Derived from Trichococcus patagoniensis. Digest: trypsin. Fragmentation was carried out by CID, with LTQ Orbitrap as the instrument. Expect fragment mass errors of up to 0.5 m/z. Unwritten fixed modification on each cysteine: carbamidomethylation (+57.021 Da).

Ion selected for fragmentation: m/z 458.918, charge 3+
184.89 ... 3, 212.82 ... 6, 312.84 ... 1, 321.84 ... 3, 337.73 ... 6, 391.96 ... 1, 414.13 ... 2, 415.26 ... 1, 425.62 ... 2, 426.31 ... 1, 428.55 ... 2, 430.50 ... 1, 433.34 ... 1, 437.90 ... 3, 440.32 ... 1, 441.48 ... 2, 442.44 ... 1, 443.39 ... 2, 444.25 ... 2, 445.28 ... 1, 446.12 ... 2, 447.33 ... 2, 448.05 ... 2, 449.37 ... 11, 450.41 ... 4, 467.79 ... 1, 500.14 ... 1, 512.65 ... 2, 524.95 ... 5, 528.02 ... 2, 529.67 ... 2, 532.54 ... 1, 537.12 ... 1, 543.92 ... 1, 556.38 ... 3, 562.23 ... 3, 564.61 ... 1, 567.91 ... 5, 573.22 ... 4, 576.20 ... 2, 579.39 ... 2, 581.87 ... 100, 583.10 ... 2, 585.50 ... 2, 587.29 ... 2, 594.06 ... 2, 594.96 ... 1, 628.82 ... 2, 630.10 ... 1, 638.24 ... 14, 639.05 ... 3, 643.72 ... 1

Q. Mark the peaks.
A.
581.87  y11++
638.24  y12++ or b7-H2O
524.95  y10++

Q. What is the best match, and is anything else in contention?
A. VLNNSGAVKESTR
Match probability: 99%